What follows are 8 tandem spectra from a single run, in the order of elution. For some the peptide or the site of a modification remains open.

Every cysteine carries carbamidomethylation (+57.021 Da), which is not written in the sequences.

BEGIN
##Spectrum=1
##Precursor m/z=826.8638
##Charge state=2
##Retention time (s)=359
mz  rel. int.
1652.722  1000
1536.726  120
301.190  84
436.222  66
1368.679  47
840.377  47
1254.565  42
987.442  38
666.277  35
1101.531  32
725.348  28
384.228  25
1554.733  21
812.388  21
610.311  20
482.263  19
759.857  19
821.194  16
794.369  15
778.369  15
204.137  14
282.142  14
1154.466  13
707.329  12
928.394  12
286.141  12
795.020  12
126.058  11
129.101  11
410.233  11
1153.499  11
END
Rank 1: PPSTVQDDFPST[+79.9663]PGK
How sure: 85%
Close rivals: PPSTVQDDFPS[+79.9663]TPGK (confidence 15%)
Same sequence; the site is what is uncertain.
Mods: phosphorylation on T12 | Theoretical neutral mass: 1651.7131 Da
Peak identities (best match): 129.101 [y1-18] | 204.137 [y2] | 282.142 [b3] | 286.141 [internal PST] | 301.190 [y3] | 384.228 [y4-98] | 482.263 [b5] | 610.311 [b6] | 666.277 [y6] | 707.329 [b7-18] | 725.348 [b7] | 840.377 [b8] | 928.394 [y8] | 987.442 [b9] | 1153.499 [b11-18] | 1254.565 [b12-98] | 1652.722 [parent]

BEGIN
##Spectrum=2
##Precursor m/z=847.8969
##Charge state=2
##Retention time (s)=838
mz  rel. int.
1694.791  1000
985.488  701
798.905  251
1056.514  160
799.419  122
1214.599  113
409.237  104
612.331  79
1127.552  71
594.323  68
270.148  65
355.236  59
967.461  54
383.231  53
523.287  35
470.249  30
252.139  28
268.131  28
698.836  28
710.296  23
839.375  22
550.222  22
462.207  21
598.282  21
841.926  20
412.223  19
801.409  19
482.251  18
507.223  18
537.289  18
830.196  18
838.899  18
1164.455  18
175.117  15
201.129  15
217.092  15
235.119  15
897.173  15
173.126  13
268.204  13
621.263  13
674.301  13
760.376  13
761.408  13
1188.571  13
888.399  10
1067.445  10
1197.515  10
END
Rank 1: S[+79.9663]ISLSAAPSTYQPHR
How sure: 75%
Close rivals: SIS[+79.9663]LSAAPSTYQPHR (confidence 25%)
Same sequence; the site is what is uncertain.
Peak identities (best match): 175.117 [y1] | 235.119 [internal PH] | 270.148 [b3-98] | 383.231 [b4-98] | 409.237 [y3] | 537.289 [y4] | 550.222 [b5-18] | 612.331 [b7-98] | 621.263 [b6-18] | 798.905 [parent-98^2+] | 801.409 [y6] | 838.899 [parent-18^2+] | 839.375 [parent-17^2+] | 967.461 [y8-18] | 985.488 [y8] | 1056.514 [y9] | 1127.552 [y10] | 1188.571 [b12-98] | 1214.599 [y11] | 1694.791 [parent]

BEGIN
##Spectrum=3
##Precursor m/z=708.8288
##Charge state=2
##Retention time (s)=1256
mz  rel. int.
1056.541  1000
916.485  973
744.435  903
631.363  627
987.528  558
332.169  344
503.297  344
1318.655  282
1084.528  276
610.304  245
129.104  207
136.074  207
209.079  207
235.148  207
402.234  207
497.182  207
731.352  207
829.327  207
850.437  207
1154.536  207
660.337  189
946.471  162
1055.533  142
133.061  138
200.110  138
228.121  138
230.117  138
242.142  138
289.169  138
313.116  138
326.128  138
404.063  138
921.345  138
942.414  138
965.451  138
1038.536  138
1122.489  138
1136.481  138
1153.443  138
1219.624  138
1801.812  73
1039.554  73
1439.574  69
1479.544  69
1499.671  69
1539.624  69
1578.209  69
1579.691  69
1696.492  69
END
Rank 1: VYS[+79.9663]AGDIQTLNR
How sure: 99%
Mods: phosphorylation on S3 | Theoretical neutral mass: 1415.6446 Da
Peak identities: 136.074 [imm. Y] | 230.117 [internal QT] | 235.148 [a2] | 289.169 [y2] | 332.169 [b3-98] | 503.297 [y4] | 610.304 [y11-98^2+] | 631.363 [y5] | 744.435 [y6] | 916.485 [y8] | 987.528 [y9] | 1056.541 [y10-98] | 1154.536 [y10] | 1219.624 [y11-98]

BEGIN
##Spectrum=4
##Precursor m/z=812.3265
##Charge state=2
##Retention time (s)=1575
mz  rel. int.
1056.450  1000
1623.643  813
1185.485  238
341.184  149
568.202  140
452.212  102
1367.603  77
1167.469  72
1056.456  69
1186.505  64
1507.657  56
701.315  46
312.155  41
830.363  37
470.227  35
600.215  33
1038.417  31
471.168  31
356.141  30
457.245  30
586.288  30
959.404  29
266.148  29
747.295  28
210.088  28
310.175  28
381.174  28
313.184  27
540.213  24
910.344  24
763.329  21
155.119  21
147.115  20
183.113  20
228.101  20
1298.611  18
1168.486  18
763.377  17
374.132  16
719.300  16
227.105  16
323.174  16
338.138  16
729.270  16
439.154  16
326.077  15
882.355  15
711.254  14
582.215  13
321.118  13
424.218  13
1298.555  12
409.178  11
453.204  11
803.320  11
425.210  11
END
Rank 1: ASS[+79.9663]IEPEEDEFYK
How sure: 70%
Close rivals: AS[+79.9663]SIEPEEDEFYK (confidence 30%)
Same sequence; the site is what is uncertain.
Peak identities (best match): 147.115 [y1] | 228.101 [b3-98] | 310.175 [y2] | 326.077 [b3] | 341.184 [b4-98] | 439.154 [b4] | 457.245 [y3] | 470.227 [b5-98] | 568.202 [b5] | 586.288 [y4] | 600.215 [internal PEEDE] | 701.315 [y5] | 763.329 [parent-98^2+] | 803.320 [parent-18^2+] | 830.363 [y6] | 959.404 [y7] | 1056.450 [y8] | 1167.469 [y9-18] | 1168.486 [y9-17] | 1185.485 [y9] | 1298.555 [y10] | 1367.603 [y11-98] | 1623.643 [parent]

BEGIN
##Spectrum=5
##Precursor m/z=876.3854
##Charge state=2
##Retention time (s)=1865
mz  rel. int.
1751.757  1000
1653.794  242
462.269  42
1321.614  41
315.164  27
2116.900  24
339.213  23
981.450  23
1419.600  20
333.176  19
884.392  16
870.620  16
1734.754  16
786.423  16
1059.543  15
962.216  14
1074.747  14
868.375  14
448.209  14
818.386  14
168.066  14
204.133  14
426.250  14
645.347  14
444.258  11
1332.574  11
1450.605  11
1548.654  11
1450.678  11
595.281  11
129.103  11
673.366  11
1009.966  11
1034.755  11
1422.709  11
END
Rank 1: RLS[+79.9663]NGYLGSEFDEGK
How sure: 99%
Mods: phosphorylation on S3 | Theoretical neutral mass: 1750.7563 Da
Peak identities: 129.103 [y1-18] | 204.133 [y2] | 315.164 [y3-18] | 333.176 [y3] | 339.213 [b3-98] | 448.209 [y4] | 595.281 [y5] | 786.423 [b7-98] | 868.375 [y8] | 884.392 [b7] | 981.450 [y9] | 1059.543 [b10-98] | 1321.614 [b12-98] | 1419.600 [b12] | 1450.678 [b13-98] | 1548.654 [b13]

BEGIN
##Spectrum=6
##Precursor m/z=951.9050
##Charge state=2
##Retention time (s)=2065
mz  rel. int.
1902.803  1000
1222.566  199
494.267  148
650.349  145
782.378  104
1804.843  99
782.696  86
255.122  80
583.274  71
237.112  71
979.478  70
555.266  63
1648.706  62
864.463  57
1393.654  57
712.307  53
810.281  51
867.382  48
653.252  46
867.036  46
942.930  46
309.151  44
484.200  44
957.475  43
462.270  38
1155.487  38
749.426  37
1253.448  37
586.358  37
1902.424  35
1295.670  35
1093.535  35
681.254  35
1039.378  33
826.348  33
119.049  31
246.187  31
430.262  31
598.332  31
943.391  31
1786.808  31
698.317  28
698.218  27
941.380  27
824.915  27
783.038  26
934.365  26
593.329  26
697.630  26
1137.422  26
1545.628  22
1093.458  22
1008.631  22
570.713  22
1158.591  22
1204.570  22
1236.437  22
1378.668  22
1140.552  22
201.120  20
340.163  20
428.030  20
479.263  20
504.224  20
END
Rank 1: DLES[+79.9663]GVENDDVGVTM[+15.9949]VK
How sure: 99%
Mods: phosphorylation on S4 and oxidation on M15 | Theoretical neutral mass: 1901.7966 Da
Peak identities: 201.120 [a2] | 484.200 [b5-98] | 494.267 [y4] | 583.274 [b6-98] | 586.358 [y6-64] | 593.329 [y5] | 650.349 [y6] | 681.254 [b6] | 712.307 [b7-98] | 749.426 [y7] | 810.281 [b7] | 826.348 [b8-98] | 864.463 [y8] | 941.380 [b9-98] | 943.391 [parent-17^2+] | 979.478 [y9] | 1039.378 [b9] | 1093.535 [y10] | 1155.487 [b11-98] | 1204.570 [y11-18] | 1222.566 [y11] | 1236.437 [b11-17] | 1253.448 [b11] | 1378.668 [y13] | 1545.628 [y14] | 1902.803 [parent]

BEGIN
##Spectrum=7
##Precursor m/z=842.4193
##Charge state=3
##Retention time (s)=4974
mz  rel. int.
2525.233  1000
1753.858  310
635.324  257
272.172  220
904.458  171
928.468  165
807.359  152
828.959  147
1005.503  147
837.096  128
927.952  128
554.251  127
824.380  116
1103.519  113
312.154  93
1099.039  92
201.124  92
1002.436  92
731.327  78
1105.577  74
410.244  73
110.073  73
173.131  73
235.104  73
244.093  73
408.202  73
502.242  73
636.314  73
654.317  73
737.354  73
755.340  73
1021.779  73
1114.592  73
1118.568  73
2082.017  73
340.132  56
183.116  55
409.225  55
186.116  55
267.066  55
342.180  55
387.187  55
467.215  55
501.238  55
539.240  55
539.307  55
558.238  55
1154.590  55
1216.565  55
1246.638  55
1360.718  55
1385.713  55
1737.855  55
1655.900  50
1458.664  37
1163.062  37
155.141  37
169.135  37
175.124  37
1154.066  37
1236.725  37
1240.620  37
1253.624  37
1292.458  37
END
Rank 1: VTENGGLTPVVNQLTSLS[+79.9663]PEHPR
How sure: 85%
Close rivals: VTENGGLTPVVNQLTS[+79.9663]LSPEHPR (confidence 10%)
Same sequence; the site is what is uncertain.
Mods: phosphorylation on S18 | Theoretical neutral mass: 2524.2323 Da
Peak identities (best match): 110.073 [imm. H] | 173.131 [a2] | 183.116 [b2-18] | 201.124 [b2] | 272.172 [y2] | 312.154 [b3-18] | 409.225 [y3] | 501.238 [b5] | 635.324 [y5] | 654.317 [b7-17] | 904.458 [y8-98] | 927.952 [y16^2+] | 1002.436 [y8] | 1005.503 [y9-98] | 1154.066 [y21-18^2+] | 1163.062 [y21^2+] | 1216.565 [y10] | 1246.638 [y11-98] | 1360.718 [y12-98] | 1458.664 [y12] | 1655.900 [y15-98] | 1753.858 [y15] | 2082.017 [y19] | 2525.233 [parent]

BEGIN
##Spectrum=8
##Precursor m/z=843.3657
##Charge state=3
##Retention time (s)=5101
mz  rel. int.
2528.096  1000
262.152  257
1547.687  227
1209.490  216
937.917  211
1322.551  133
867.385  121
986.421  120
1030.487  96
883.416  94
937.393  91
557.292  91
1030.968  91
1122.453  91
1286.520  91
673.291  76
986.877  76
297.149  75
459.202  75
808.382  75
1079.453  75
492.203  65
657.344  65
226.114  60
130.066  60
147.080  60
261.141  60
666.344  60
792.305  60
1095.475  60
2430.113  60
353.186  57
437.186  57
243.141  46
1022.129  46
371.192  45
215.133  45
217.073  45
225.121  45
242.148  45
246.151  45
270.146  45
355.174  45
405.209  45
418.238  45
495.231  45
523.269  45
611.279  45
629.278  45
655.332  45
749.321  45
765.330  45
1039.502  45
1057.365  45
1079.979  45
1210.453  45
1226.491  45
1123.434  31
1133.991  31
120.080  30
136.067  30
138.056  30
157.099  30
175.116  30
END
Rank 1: GALESVAS[+79.9663]WPGALSSAGDYHDDSR
How sure: 80%
Close rivals: GALES[+79.9663]VASWPGALSSAGDYHDDSR (confidence 5%)
Same sequence; the site is what is uncertain.
Peak identities (best match): 175.116 [y1] | 242.148 [b3] | 262.152 [y2] | 353.186 [b4-18] | 371.192 [b4] | 492.203 [y4] | 557.292 [b6] | 765.330 [y15-18^2+] | 867.385 [y16^2+] | 883.416 [b9-98] | 937.393 [y18-98^2+] | 1079.453 [y20^2+] | 1122.453 [y10] | 1209.490 [y11] | 1322.551 [y12] | 1547.687 [y15]

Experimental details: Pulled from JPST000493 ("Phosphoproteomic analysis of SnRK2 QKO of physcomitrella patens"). Phosphopeptide analysis by LC-MS/MS on a TripleTOF 5600; identification with Mascot and label-free quantification with Skyline. The enzyme used for digestion was trypsin. The measurements were made on TripleTOF 5600.